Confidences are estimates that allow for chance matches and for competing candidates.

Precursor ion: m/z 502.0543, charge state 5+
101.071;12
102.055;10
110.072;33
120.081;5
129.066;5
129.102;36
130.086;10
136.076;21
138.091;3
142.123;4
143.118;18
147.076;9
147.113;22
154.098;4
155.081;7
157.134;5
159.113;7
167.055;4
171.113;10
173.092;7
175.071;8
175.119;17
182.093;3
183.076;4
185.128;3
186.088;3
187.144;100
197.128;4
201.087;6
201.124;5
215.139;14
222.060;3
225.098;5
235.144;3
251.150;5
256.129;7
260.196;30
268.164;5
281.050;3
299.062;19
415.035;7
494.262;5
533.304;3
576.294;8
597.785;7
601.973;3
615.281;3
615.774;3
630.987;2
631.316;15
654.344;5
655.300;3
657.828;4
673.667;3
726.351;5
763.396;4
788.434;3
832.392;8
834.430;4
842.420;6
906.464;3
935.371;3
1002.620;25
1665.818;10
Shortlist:
1. TLSSVESHTIHYGHIVDRPSDR	0.90
Mods: none
Intensity explained: 37%
Protein match: tRNA modification GTPase MnmE (mnmE, P25811)
Protein positions: 41-62
Observed mass: 2505.235 Da
Stretches of unproven order: T1-L2, S3-V5, E6-H8, T9-I10, G13-D21
What each peak is: [(175.119, "y1"), (576.294, "y10++"), (657.828, "y11++"), (726.351, "y12++"), (1665.818, "y14"), (673.667, "y17+++"), (215.139, "b2"), (197.128, "b2-H2O"), (187.144, "a2"), (102.055, "Imm-E"), (110.072, "Imm-H"), (136.076, "Imm-Y")]

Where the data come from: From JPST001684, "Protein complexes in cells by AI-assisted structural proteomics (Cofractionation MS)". Organism(s): Bacillus subtilis subsp. subtilis str. 168. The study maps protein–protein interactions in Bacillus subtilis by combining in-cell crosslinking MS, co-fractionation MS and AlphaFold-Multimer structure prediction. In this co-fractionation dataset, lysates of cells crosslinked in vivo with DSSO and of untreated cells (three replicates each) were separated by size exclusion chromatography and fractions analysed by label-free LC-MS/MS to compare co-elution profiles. Recorded for this sample: strain: 168. Proteolysis was carried out with trypsin. The mass spectrometer used for acquisition was Q Exactive.